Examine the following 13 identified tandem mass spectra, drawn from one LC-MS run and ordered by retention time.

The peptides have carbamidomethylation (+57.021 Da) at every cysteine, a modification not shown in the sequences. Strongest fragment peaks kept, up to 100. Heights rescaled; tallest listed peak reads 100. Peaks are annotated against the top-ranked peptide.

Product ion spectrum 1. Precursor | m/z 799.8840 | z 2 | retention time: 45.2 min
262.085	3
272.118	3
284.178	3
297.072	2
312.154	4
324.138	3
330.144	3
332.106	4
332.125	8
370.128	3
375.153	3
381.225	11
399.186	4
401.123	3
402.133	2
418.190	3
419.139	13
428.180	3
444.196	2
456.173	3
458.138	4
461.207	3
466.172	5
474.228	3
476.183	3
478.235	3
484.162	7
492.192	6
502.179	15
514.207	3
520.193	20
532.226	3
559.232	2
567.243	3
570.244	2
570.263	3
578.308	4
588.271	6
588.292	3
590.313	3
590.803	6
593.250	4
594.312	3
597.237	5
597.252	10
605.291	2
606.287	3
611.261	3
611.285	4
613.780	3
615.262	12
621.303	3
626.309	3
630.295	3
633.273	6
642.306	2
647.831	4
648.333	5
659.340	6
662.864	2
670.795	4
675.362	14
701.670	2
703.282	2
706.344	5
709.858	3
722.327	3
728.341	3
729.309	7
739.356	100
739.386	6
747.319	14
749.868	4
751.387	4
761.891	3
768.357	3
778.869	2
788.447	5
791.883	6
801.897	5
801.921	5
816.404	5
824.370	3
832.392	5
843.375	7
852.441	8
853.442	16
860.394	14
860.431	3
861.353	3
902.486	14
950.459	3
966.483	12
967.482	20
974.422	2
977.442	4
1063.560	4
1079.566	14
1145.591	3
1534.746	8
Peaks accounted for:
381.225	y3
642.306	y5
739.356	y6
852.441	y7
966.483	y8
1079.566	y9
590.803	y10(2+)
648.333	y11(2+)
419.139	b4
520.193	b5
633.273	b6
747.319	b7
860.394	b8
478.235	y4-17
578.308	y5-64
675.362	y6-64
722.327	y6-17
788.447	y7-64
902.486	y8-64
401.123	b4-18
502.179	b5-18
615.262	b6-18
729.309	b7-18
843.375	b8-17
492.192	a5
262.085	int. M(ox)N
593.250	int. PM(ox)NPH
Proposed sequence: STDDTINLPM(ox)NPHK
ID confidence: 99%
Mods: oxidation on M10
Chemical formula: C66H107N19O25S
Protein's organism: Schizosaccharomyces pombe

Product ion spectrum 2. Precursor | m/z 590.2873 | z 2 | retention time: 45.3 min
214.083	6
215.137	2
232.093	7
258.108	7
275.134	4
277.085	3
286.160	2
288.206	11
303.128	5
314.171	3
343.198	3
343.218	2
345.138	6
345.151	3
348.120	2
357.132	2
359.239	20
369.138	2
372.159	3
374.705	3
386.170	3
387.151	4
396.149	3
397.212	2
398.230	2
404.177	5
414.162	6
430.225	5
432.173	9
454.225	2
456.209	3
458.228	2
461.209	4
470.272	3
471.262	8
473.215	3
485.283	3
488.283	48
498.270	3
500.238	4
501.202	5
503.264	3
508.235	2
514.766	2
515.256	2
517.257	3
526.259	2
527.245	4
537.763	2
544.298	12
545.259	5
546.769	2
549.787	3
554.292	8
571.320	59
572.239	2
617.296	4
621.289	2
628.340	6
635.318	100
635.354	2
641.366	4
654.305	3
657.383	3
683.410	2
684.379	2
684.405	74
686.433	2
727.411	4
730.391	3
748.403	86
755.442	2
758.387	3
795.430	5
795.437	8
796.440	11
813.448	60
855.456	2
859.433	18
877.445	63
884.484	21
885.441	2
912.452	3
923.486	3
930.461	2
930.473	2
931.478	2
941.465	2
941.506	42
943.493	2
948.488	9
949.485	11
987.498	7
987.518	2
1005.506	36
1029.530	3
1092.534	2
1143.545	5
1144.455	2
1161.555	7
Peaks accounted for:
288.206	y2
359.239	y3
488.283	y4
635.318	y5
748.403	y6
374.705	y6(2+)
877.445	y7
948.488	y8
1005.506	y9
1092.534	y10
546.769	y10(2+)
232.093	b3
303.128	b4
432.173	b5
545.259	b6
470.272	y4-18
471.262	y4-17
571.320	y5-64
684.405	y6-64
730.391	y6-18
813.448	y7-64
859.433	y7-18
430.225	y7-18(2+)
884.484	y8-64
930.473	y8-18
941.506	y9-64
987.498	y9-18
537.763	y10-18(2+)
214.083	b3-18
414.162	b5-18
527.245	b6-18
941.465	b10-64
275.134	a4
404.177	a5
258.108	int. GAE
277.085	int. M(ox)E
314.171	int. AEI
345.138	int. SGAE
348.120	int. M(ox)EA
461.209	int. AEIM(ox)
931.478	y8-18 iso1
Proposed sequence: SSGAEIM(ox)EAIR
ID confidence: 99%
Mods: oxidation on M7
Chemical formula: C47H82N14O19S
Protein's organism: Schizosaccharomyces pombe

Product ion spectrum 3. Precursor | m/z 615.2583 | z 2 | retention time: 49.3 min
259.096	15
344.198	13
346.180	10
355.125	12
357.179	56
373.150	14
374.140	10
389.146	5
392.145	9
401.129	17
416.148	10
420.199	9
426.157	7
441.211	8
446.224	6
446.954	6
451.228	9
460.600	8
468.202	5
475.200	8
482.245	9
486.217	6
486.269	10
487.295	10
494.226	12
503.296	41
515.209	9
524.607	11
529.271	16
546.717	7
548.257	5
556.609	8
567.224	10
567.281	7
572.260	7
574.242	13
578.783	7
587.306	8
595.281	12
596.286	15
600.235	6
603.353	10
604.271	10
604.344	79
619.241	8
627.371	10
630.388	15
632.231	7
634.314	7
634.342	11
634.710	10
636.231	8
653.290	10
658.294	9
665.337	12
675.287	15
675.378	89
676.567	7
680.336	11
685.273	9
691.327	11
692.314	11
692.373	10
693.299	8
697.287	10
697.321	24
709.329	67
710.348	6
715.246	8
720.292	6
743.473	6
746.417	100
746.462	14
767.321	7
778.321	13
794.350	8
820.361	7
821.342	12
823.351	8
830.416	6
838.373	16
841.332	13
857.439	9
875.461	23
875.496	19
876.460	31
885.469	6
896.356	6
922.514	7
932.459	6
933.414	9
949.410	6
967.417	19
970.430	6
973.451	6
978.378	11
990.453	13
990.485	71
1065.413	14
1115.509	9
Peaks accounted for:
451.228	y3
595.281	y5
709.329	y6
838.373	y7
967.417	y8
392.145	b3
691.327	y6-18
820.361	y7-18
821.342	y7-17
949.410	y8-18
475.200	y8-18(2+)
374.140	b3-18
Proposed sequence: DFEENGSFER
ID confidence: 90%
Mods: none
Chemical formula: C52H72N14O21
Protein's organism: Schizosaccharomyces pombe

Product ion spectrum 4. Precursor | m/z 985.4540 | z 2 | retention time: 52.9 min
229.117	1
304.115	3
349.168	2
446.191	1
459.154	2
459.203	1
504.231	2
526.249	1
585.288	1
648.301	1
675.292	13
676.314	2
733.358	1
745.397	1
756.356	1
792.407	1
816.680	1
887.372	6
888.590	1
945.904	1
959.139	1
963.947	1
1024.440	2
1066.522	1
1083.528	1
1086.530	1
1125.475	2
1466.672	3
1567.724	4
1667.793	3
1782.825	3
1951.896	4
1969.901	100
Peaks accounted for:
349.168	y3
675.292	y6
887.372	y8
1024.440	y9
1125.475	y10
1466.672	y13
1567.724	y14
304.115	b3
504.231	b5
1083.528	b10
648.301	b12(2+)
446.191	y4-18
585.288	b6-18
1969.901	precursor
Proposed sequence: TSDVTVELTHPDPNDSDK
ID confidence: 90%
Mods: none
Chemical formula: C81H128N22O35
Protein's organism: Schizosaccharomyces pombe

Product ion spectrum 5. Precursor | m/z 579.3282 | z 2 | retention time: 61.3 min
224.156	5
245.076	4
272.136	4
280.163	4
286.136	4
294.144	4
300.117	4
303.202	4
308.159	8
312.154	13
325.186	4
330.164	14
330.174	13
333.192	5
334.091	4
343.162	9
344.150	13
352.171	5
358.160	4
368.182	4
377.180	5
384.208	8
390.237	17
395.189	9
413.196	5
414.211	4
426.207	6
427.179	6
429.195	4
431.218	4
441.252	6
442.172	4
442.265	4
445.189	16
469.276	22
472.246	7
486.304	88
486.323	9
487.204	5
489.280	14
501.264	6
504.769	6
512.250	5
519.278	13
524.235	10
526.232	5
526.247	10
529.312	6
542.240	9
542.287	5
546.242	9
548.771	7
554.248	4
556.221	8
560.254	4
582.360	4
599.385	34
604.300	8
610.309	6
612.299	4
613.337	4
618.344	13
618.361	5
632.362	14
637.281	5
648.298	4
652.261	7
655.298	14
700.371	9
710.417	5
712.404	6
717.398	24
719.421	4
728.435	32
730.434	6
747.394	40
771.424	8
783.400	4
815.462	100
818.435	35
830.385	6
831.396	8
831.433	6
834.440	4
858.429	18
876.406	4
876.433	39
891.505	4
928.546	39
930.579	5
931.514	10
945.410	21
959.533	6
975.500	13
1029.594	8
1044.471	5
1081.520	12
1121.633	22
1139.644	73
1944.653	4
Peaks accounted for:
486.304	y4
599.385	y5
728.435	y6
815.462	y7
928.546	y8
1029.594	y9
469.276	y4-17
582.360	y5-17
710.417	y6-18
325.186	b3-18
542.240	b5-17
312.154	int. LSE-18
330.164	int. LSE
Proposed sequence: QTLSELPLTR
ID confidence: 99%
Mods: none
Chemical formula: C50H88N14O17
Protein's organism: Schizosaccharomyces pombe

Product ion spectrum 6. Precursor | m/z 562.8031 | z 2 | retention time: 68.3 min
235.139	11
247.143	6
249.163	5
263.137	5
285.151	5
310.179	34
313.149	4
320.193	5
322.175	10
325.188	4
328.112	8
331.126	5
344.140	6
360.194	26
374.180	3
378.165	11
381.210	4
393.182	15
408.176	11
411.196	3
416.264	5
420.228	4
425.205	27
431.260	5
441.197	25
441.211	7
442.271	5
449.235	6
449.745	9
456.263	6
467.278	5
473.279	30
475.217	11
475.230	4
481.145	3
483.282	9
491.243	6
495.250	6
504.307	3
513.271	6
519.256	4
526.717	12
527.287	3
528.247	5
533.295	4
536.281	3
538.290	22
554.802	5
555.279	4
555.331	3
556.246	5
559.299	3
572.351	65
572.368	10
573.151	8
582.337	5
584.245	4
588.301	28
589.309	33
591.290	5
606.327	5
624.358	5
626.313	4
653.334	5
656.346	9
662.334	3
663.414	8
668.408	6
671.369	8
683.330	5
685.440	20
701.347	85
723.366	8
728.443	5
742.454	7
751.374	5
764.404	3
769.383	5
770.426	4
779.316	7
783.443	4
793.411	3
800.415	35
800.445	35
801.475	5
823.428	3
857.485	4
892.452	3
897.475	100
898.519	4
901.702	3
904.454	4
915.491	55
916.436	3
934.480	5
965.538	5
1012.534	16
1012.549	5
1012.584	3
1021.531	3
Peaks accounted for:
310.179	y2
425.205	y3
538.290	y4
701.347	y5
800.415	y6
897.475	y7
449.235	y7(2+)
325.188	b3
408.176	y3-17
683.330	y5-18
360.194	int. PVY
473.279	int. LPVY
588.301	int. PVYLD
Proposed sequence: NLPVYLDYK
ID confidence: 99%
Mods: none
Chemical formula: C54H81N11O15
Protein's organism: Schizosaccharomyces pombe

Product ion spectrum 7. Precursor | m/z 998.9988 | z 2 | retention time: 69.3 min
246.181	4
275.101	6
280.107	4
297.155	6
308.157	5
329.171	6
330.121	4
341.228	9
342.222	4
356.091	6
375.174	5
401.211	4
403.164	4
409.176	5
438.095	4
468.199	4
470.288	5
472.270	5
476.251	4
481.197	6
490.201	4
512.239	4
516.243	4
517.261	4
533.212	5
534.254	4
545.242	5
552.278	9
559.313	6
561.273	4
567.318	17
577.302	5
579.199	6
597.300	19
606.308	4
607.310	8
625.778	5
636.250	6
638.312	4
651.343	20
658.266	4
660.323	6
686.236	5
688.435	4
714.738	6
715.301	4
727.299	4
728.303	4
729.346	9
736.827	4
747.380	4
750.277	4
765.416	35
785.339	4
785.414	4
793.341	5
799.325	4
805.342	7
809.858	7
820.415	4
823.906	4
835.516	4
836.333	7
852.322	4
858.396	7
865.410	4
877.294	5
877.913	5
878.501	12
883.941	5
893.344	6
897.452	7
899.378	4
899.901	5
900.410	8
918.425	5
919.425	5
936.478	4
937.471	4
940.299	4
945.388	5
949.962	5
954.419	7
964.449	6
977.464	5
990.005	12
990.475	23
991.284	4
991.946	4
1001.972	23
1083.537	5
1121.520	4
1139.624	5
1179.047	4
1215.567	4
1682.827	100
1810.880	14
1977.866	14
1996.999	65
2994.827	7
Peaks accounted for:
567.318	y5
765.416	y7
878.501	y8
1139.624	y10
1682.827	y15
1810.880	y16
729.346	b7
858.396	b8
651.343	y6-17
297.155	b3-18
954.419	b9-18
1215.567	b11-17
990.005	precursor-18(2+)
990.475	precursor-17(2+)
1996.999	precursor
Proposed sequence: VSQPSETENFLPTPEPPK
ID confidence: 90%
Mods: none
Chemical formula: C89H137N21O31
Protein's organism: Schizosaccharomyces pombe

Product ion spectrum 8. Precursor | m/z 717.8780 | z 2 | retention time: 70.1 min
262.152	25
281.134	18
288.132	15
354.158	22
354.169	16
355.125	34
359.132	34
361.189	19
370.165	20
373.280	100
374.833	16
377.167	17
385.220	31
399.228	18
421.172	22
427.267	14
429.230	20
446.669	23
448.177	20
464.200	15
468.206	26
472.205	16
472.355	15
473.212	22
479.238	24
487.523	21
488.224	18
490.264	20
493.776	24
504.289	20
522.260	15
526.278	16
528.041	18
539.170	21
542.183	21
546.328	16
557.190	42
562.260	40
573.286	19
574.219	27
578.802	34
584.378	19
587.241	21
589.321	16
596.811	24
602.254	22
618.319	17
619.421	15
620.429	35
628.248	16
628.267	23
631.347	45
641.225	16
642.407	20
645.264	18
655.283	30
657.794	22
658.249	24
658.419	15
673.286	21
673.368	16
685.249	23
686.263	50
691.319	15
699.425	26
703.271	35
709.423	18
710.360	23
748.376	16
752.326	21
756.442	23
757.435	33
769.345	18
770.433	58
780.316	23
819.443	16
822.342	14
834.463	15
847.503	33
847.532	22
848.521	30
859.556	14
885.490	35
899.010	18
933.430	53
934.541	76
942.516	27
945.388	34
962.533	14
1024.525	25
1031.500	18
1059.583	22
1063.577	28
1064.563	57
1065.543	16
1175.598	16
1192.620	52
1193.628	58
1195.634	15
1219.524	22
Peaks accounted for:
373.280	y3
472.355	y4
619.421	y5
847.503	y7
934.541	y8
1063.577	y9
1192.620	y10
596.811	y10(2+)
1175.598	y10-17
354.169	b3-18
945.388	b8-18
1193.628	y10 iso1
Proposed sequence: EIEESNNFVILK
ID confidence: 99%
Mods: none
Chemical formula: C64H103N15O22
Protein's organism: Schizosaccharomyces pombe

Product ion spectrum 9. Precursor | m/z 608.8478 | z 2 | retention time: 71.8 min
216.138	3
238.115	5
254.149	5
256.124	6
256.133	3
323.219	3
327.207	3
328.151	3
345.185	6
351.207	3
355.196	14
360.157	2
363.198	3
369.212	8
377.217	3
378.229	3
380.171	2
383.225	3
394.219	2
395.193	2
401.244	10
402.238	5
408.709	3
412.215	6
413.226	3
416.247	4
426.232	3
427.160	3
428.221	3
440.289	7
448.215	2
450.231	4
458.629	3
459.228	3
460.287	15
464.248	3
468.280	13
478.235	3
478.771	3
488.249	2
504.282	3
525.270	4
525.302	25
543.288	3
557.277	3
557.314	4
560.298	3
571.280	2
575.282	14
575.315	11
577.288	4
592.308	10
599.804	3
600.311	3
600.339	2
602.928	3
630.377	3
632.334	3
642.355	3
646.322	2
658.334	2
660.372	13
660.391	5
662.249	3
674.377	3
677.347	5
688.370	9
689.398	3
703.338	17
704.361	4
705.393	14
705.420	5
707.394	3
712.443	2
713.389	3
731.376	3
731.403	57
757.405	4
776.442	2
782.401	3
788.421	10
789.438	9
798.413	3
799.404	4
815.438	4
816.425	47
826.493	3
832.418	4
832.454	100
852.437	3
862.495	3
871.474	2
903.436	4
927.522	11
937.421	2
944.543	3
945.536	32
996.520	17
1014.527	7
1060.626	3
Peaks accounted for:
460.287	y4
575.315	y5
674.377	y6
731.403	y7
832.454	y8
945.536	y9
757.405	b8
557.314	y5-18
713.389	y7-18
815.438	y8-17
927.522	y9-18
254.149	b3-18
468.280	b5-18
525.302	b6-18
600.339	precursor-17(2+)
Proposed sequence: ASLLTGVDTLAR
ID confidence: 99%
Mods: none
Chemical formula: C52H93N15O18
Protein's organism: Schizosaccharomyces pombe

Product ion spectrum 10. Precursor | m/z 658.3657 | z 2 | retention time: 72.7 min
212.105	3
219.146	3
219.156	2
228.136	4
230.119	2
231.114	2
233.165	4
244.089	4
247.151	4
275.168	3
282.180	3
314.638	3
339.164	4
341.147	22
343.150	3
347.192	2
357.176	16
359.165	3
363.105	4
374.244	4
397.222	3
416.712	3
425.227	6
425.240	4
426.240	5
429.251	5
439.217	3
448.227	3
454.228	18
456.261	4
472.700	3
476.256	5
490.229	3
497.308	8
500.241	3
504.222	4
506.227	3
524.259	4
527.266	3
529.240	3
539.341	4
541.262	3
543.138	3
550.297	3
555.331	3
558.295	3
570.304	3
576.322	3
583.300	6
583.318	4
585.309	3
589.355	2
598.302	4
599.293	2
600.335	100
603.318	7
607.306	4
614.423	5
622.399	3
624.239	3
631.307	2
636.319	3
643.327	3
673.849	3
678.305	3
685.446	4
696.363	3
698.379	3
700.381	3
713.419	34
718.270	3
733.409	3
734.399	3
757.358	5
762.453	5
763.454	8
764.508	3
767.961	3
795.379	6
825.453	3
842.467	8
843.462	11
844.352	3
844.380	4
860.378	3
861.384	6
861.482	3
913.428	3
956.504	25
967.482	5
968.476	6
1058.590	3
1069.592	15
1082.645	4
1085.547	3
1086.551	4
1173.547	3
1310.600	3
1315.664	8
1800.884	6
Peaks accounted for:
374.244	y3
600.335	y5
713.419	y6
842.467	y7
956.504	y8
1069.592	y9
603.318	b5
583.300	y5-17
456.261	b4-18
585.309	b5-18
698.379	b6-18
219.146	a2
341.147	int. PEN
357.176	int. INE
454.228	int. NEIP
Proposed sequence: VFINEIPENLK
ID confidence: 99%
Mods: none
Chemical formula: C61H98N14O18
Protein's organism: Schizosaccharomyces pombe

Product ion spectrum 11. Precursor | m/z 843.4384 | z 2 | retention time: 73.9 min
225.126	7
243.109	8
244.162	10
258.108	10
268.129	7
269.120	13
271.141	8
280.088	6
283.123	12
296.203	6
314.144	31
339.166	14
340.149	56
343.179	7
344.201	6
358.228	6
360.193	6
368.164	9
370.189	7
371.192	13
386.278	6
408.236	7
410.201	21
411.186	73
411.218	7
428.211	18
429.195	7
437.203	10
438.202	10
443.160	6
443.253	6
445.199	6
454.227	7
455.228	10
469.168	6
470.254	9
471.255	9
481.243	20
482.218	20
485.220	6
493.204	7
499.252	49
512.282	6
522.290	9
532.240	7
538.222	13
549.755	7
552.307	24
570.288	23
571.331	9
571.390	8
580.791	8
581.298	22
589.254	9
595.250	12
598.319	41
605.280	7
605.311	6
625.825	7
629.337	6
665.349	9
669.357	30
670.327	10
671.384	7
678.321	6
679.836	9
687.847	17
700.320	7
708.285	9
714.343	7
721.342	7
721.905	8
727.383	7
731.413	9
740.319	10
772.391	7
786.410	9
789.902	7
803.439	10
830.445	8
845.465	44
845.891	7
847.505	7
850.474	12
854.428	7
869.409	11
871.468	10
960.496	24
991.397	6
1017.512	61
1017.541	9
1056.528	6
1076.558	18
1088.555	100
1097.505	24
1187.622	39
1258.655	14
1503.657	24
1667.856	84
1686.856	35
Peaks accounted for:
571.390	y5
731.413	y6
845.465	y7
960.496	y8
1017.512	y9
1088.555	y10
1187.622	y11
1258.655	y12
665.349	y13(2+)
428.211	b4
499.252	b5
598.319	b6
669.357	b7
714.343	y14-17(2+)
225.126	b2-17
339.166	b3-18
340.149	b3-17
410.201	b4-18
411.186	b4-17
481.243	b5-18
482.218	b5-17
581.298	b6-17
471.255	a5
258.108	int. DAA
371.192	int. LDAA
Proposed sequence: QLDAAVAGDNCGLLLR
ID confidence: 99%
Mods: only the fixed ones
Chemical formula: C70H120N22O24S
Protein's organism: Schizosaccharomyces pombe

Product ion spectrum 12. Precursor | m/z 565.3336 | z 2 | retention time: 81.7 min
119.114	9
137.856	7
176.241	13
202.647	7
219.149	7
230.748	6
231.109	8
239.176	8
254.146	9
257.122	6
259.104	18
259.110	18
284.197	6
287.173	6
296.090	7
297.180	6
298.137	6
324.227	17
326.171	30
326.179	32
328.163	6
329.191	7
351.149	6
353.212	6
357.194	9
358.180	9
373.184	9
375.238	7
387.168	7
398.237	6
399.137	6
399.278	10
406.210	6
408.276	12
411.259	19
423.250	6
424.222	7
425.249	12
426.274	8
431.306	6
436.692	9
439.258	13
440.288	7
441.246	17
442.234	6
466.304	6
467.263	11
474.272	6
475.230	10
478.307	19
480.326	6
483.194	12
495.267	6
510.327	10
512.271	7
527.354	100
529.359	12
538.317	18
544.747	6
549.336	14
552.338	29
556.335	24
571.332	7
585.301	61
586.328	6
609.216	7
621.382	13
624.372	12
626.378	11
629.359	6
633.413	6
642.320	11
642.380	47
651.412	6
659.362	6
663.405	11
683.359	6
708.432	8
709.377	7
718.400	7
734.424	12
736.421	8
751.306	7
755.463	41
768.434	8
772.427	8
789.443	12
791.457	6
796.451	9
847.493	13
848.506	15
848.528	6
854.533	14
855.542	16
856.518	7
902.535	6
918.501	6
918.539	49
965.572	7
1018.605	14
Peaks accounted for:
527.354	y5
642.380	y6
755.463	y7
854.533	y8
510.327	y5-17
624.372	y6-18
259.110	b2-17
357.194	b3-18
358.180	b3-17
585.301	b5-18
556.335	precursor-18(2+)
324.227	int. PLI
326.171	int. IDP
439.258	int. IDPL
Proposed sequence: QFVIDPLIGK
ID confidence: 90%
Mods: none
Chemical formula: C54H88N12O14
Protein's organism: Schizosaccharomyces pombe
Likely also present: IVALNAAAFLK (2+), giving b3 284.197, y5 549.336, y7 734.424, y9 918.539

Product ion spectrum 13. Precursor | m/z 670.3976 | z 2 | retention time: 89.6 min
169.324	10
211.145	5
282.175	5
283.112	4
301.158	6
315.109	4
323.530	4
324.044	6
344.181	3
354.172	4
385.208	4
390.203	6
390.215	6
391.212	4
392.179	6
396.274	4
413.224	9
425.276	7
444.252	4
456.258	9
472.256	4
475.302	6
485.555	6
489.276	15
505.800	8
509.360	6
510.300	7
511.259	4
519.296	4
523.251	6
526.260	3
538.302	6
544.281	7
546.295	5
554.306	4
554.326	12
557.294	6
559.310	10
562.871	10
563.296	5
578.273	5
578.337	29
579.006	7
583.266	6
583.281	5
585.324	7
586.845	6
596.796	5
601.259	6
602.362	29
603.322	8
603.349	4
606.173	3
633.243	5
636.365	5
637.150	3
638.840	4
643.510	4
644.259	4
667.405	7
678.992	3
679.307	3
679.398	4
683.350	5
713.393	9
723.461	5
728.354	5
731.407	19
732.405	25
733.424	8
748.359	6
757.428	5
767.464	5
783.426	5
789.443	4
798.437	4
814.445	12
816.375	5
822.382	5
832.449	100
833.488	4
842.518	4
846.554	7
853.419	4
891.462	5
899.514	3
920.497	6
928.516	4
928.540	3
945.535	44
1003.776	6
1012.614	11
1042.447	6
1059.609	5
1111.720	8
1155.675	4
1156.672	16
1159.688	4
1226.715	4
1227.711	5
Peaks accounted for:
390.215	y4
489.276	y5
602.362	y6
731.407	y7
832.449	y8
945.535	y9
1155.675	y11
578.337	y11(2+)
1226.715	y12
472.256	y5-17
585.324	y6-17
713.393	y7-18
814.445	y8-18
928.516	y9-17
344.181	int. ITE
425.276	int. PIIT
667.405	int. PIITEL
1227.711	y12 iso1
Proposed sequence: LAPIITELVSGAR
ID confidence: 99%
Mods: none
Chemical formula: C60H106N16O18
Protein's organism: Schizosaccharomyces pombe

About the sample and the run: Species sampled: Schizosaccharomyces pombe 927. Protease for the digest: trypsin. Note that the instrument was timsTOF Pro.